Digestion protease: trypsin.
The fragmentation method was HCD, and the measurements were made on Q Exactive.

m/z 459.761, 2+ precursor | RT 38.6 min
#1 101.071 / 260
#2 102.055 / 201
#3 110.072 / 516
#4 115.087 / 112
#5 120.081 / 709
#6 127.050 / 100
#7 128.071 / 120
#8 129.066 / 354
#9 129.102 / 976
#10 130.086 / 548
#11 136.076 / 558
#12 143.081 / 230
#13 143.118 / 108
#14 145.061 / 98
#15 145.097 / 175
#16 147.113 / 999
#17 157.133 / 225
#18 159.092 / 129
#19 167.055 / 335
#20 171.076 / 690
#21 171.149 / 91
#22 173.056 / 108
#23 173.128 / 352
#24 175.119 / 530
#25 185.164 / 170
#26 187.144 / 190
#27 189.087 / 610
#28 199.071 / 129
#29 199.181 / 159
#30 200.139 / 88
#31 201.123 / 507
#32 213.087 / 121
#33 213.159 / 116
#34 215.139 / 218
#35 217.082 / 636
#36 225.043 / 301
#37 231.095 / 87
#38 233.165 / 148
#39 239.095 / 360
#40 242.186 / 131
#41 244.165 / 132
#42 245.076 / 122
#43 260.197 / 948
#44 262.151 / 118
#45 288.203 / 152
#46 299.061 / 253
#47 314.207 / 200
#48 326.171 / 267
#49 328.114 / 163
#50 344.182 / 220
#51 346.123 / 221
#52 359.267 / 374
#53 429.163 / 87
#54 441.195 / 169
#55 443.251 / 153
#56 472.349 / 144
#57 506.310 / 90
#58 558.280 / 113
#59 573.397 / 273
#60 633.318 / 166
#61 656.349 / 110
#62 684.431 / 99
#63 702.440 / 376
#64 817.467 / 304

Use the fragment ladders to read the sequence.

The precursor sits at m/z 459.761 with charge 2+, so the neutral mass is 917.507 Da.

Stepping through the y ions from the C-terminus, beginning from water plus a proton (19.018):
y1 147.113: +128.095 = K
y2 260.197: +113.084 = L/I
y3 359.267: +99.070 = V
y4 472.349: +113.082 = L/I
y5 573.397: +101.048 = T
y6 702.440: +129.043 = E
y7 817.467: +115.027 = D
MH+ - last y ion: 101.05 = T

Start at 1.007 (a proton) and follow the b series from the N-terminus:
b2 217.082: +216.075 = possibly C + L/I, or D + T, or E + S
b3 346.123: +129.041 = E

Sequence matched: TDETIVLK (theoretical mass 917.507 Da). Note that the steps do not separate L from I.

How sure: confident, 99%
Identified fragments:
147.11  y1
129.10  y1-H2O
260.20  y2
217.08  b2
189.09  a2
130.09  y1-NH3
702.44  y6
359.27  y3
817.47  y7
573.40  y5
326.17  internal-ETI-H2O
346.12  b3
344.18  internal-ETI
102.06  Imm-E
314.21  internal-TIV
328.11  b3-H2O
443.25  internal-ETIV
472.35  y4
242.19  y2-H2O
199.07  b2-H2O
684.43  y6-H2O
429.16  b4-H2O